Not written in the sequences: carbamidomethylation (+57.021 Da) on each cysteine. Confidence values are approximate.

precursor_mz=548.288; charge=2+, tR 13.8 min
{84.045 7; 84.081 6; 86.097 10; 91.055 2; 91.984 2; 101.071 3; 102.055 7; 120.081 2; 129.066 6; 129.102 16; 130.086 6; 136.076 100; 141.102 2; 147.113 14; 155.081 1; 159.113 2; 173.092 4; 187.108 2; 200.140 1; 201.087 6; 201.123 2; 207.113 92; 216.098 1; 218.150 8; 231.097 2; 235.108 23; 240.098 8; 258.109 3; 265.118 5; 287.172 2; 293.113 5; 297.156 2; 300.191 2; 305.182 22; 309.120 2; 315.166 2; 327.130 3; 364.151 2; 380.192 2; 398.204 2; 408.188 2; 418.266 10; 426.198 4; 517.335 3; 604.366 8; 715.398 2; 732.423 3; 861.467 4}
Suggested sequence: AYEQSVISAK, probability 99%
Elemental formula: C48H78N12O17 | Calculated mass: 1094.5608 Da | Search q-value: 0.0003 | Organism: Vibrio anguillarum | Measured neutral mass: 1094.561 Da | Residues the ladder does not order: A1-Y2
Labelled peaks: 84.045 imm E-H2O, 84.081 imm K-NH3, 86.097 imm L/I, 101.071 imm Q, 102.055 imm E, 129.102 y1-H2O, 130.086 y1-NH3, 136.076 imm Y, 147.113 y1, 159.113 int. SV-CO, 187.108 int. SV, 200.140 y2-H2O, 201.123 y2-NH3, 207.113 a2, 216.098 int. QS, 218.150 y2, 235.108 b2, 240.098 int. EQ-H2O, 258.109 int. EQ, 265.118 int. YE-CO, 287.172 y3-H2O, 293.113 int. YE, 297.156 int. QSV-H2O, 300.191 int. SVI, 305.182 y3, 315.166 int. QSV, 364.151 b3, 418.266 y4, 517.335 y5, 604.366 y6, 715.398 y7-NH3, 732.423 y7, 861.467 y8

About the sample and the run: The specimen is from Vibrio anguillarum. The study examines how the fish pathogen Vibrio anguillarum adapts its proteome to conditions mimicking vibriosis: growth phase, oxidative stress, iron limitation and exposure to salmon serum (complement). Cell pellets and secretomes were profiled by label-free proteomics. The sample was digested using trypsin. The instrument in this experiment was Q Exactive; ions were fragmented by HCD.